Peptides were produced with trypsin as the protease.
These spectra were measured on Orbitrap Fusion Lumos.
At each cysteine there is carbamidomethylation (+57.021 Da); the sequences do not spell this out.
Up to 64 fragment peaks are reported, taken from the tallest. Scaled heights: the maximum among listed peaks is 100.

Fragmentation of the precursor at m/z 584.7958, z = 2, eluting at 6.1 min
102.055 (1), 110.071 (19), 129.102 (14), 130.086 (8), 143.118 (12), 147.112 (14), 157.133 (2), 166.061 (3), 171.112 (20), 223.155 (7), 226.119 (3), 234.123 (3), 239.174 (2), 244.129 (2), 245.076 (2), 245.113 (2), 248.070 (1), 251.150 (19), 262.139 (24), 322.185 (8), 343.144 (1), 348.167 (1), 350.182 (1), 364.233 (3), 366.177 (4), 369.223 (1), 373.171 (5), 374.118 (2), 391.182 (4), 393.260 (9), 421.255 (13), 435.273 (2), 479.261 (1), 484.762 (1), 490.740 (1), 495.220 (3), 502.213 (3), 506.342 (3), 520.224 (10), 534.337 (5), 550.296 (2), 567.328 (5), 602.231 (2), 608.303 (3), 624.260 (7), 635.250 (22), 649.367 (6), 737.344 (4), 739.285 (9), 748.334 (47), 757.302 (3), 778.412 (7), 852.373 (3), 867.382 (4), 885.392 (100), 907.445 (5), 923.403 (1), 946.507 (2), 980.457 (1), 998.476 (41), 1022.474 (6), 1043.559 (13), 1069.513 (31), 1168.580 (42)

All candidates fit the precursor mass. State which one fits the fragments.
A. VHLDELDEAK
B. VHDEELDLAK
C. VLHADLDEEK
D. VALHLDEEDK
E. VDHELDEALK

VALHLDEEDK, labeled D.

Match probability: 0.99
Ion assignments: 102.055 -> imm. E, 110.071 -> imm. H, 129.102 -> y_1-H2O, 130.086 -> y_1-NH3, 143.118 -> a_2, 147.112 -> y_1, 171.112 -> b_2, 223.155 -> int LH-CO, 244.129 -> y_2-H2O, 245.076 -> int DE, 245.113 -> y_2-NH3, 251.150 -> int LH, 262.139 -> y_2, 322.185 -> int ALH, 364.233 -> int LHL, 366.177 -> int HLD, 373.171 -> y_3-H2O, 374.118 -> int DEE, 391.182 -> y_3, 393.260 -> a_4, 421.255 -> b_4, 435.273 -> int ALHL, 479.261 -> int LHLD, 490.740 -> y_8-H2O++, 495.220 -> int HLDE, 502.213 -> y_4-H2O, 506.342 -> a_5, 520.224 -> y_4, 534.337 -> b_5, 635.250 -> y_5, 649.367 -> b_6, 748.334 -> y_6, 778.412 -> b_7, 867.382 -> y_7-H2O, 885.392 -> y_7, 907.445 -> b_8, 980.457 -> y_8-H2O, 998.476 -> y_8, 1022.474 -> b_9, 1069.513 -> y_9, 1168.580 -> precursor